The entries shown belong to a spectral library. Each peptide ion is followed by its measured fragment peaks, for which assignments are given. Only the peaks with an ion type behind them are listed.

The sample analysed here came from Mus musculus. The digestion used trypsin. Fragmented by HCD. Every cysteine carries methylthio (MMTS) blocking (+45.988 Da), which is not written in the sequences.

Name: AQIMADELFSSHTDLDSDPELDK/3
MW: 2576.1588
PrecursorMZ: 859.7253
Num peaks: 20
183.08 34 b2-NH3
187.07 8 AD internal
200.10 100 b2
244.13 25 y2-H2O
262.14 9 y2
313.19 28 b3
375.22 11 y3
601.32 74 y5
803.38 13 y7
853.38 10 y15++
974.45 10 y17++
1031.49 9 y9
1031.96 15 y18++
1067.48 35 y19++
1133.00 47 y20++
1189.54 27 y21++
1384.62 10 y12
1471.65 11 y13
1558.69 15 y14
1705.76 10 y15
Posterior probability: 0.99

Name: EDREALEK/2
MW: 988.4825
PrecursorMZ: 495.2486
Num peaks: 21
147.11 47 y1
258.14 27 y2-H2O
276.16 20 y2
373.21 21 y6++
389.24 5 y3
401.18 4 b3
430.73 24 y7++
460.28 6 y4
486.24 63 p-H2O++
530.22 7 b4
573.26 5 a5
583.25 7 b5-H2O
584.23 2 b5-NH3
589.32 2 y5
601.26 30 b5
686.35 23 a6
696.33 11 b6-H2O
714.34 78 b6
815.39 22 a7
825.37 14 b7-H2O
843.38 100 b7
Posterior probability: 0.99

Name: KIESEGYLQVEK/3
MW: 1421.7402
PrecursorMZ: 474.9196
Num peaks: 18
72.08 100 imm(V)
84.04 22 imm(E-H2O)
84.08 24 imm(K-NH3)
86.10 72 imm(L/I)
101.07 16 imm(Q)
102.06 19 imm(E)
129.10 25 y1-H2O
130.09 11 y1-NH3
136.08 69 imm(Y)
147.11 26 y1
258.14 8 y2-H2O
276.16 7 y2
375.22 15 y3
485.27 7 y4-H2O
486.25 10 y4-NH3
503.28 13 y4
616.37 16 y5
644.33 12 b6
Posterior probability: 0.99

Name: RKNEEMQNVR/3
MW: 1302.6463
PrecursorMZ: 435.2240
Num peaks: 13
102.06 65 imm(E)
104.05 36 imm(M)
175.12 47 y1
274.19 13 y2
329.17 18 b5++
388.23 36 y3
394.69 9 b6++
429.55 41 p-NH3+++
499.26 37 y4-NH3
516.29 100 y4
528.29 12 b4
647.33 81 y5
657.33 36 b5
Posterior probability: 0.99

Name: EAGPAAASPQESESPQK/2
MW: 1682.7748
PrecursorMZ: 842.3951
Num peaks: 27
169.10 5 PA internal
226.12 25 PQ internal
240.13 12 PAA internal
297.15 16 AGPA internal
337.15 13 b4-H2O
355.16 5 b4
372.22 37 y3
398.20 11 a5
408.19 42 b5-H2O
426.20 5 b5
459.26 21 y4
479.22 32 b6-H2O
497.23 14 b6
550.26 9 b7-H2O
568.27 5 b7
675.33 15 y6
713.84 13 y14++
742.35 5 y15++
804.37 11 y7
1029.48 100 y9
1098.50 5 y10-H2O
1116.51 98 y10
1169.53 11 y11-H2O
1187.55 94 y11
1240.58 6 y12-H2O
1258.59 44 y12
1329.62 12 y13
Posterior probability: 0.99

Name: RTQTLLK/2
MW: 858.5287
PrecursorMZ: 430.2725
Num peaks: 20
147.11 54 y1
235.13 6 b4-H2O++
242.19 6 y2-H2O
244.13 8 b4++
260.20 27 y2
291.67 7 b5-H2O++
386.21 7 b3
421.27 6 p-H2O++
421.76 11 p-NH3++
459.27 4 a4
469.25 12 b4-H2O
487.26 54 b4
572.35 31 a5
582.34 4 b5-H2O
583.32 5 b5-NH3
600.35 100 b5
602.39 4 y5
685.44 50 a6
696.40 4 b6-NH3
713.43 72 b6
Posterior probability: 0.99